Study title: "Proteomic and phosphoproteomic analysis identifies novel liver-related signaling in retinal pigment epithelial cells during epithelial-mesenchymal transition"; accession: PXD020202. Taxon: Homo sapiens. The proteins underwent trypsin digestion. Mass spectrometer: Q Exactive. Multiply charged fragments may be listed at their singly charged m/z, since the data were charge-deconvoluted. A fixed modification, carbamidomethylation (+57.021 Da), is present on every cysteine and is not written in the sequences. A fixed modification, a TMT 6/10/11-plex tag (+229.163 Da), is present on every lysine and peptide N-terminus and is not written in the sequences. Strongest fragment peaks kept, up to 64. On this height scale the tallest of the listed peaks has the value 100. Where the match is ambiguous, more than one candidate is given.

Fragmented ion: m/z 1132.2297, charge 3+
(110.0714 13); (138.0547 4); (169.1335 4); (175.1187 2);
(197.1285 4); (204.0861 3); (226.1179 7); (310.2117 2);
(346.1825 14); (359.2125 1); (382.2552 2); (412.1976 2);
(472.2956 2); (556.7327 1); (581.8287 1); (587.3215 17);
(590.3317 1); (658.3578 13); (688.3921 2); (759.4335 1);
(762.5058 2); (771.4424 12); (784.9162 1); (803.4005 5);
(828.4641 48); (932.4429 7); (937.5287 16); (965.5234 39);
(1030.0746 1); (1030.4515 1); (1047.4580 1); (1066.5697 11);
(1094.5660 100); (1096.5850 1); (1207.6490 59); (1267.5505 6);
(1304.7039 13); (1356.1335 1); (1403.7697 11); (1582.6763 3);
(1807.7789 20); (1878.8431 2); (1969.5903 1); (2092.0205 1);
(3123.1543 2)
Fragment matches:
175.1187	y1 +R
346.1825	y3 +GN
803.4005	y7
932.4429	y8 +E
1047.4580	y9 +D
1267.5505	y11 +GY
1582.6763	y13 +WE
1807.7789	y15 +PQ
359.2125	b1 +E
472.2956	b2 +L
587.3215	b3 +D
658.3578	b4 +A
771.4424	b5 +L
828.4641	b6 +G
965.5234	b7 +H
1094.5660	b8 +E
1207.6490	b9 +L
1304.7039	b10 +P
1403.7697	b11 +V
937.5287	a7
1066.5697	a8
169.1335	internal PV-28
197.1285	internal PV
226.1179	internal PQ
310.2117	internal LPV
412.1976	internal PQW
110.0714	Imm-H
Top candidate: ELDALGHELPVLAPQWEGYDELQTDGNR
P(correct): 0.99
Modifications: only the fixed ones
Chemical formula: C147[13C]4H229N38[15N]O50
Monoisotopic mass: 3393.6680 Da
Intensity explained: 94%
Backbone bonds with an ion: 19 of 27
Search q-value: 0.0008
Protein match: BH3-interacting domain death agonist (BID, P55957)
Protein positions: 36-63
Neutral mass: 3393.667 Da